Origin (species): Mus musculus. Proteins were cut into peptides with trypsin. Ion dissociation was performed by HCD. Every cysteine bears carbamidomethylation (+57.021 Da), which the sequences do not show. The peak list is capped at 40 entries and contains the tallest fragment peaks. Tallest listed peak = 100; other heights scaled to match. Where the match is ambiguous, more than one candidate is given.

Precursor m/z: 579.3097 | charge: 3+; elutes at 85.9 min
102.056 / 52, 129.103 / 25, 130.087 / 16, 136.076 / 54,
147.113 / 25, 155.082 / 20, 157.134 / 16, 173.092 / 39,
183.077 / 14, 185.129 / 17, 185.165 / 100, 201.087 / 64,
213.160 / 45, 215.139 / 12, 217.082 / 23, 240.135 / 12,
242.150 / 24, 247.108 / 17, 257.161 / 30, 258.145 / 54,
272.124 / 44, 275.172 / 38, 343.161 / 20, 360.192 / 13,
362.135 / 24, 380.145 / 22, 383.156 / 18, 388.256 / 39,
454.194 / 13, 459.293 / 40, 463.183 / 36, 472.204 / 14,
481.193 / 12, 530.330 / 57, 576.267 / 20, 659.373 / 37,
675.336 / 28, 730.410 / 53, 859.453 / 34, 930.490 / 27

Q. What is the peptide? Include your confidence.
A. IVTDYTLAEAEAALQK
Estimated confidence: 0.99
Next best: none in contention

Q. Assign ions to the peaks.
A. 147.113 = y1+; 275.172 = y2+; 388.256 = y3+; 459.293 = y4+; 530.330 = y5+; 659.373 = y6+; 730.410 = y7+; 859.453 = y8+; 930.490 = y9+; 213.160 = b2+; 129.103 = y1-H2O+; 130.087 = y1-NH3+; 257.161 = y2-H2O+; 258.145 = y2-NH3+; 675.336 = b6-H2O+; 185.165 = a2+; 157.134 = int. LA-CO; 173.092 = int. AE-CO; 183.077 = int. AE-H2O; 185.129 = int. LA; 201.087 = int. AE; 215.139 = int. TL; 217.082 = int. TD; 242.150 = int. LQ; 272.124 = int. AEA; 343.161 = int. AEAA; 362.135 = int. TDY-H2O; 380.145 = int. TDY; 481.193 = int. TDYT; 102.056 = imm E; 136.076 = imm Y

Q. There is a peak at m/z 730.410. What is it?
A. m/z 730.410, ion y7+, the last 7 residues (AEAALQK), charge 1+.

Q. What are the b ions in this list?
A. b2.

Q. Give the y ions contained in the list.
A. y1, y2, y3, y4, y5, y6, y7, y8 and y9.

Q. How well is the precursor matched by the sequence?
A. A theoretical m/z of 579.3086 puts the error at +1.9 ppm.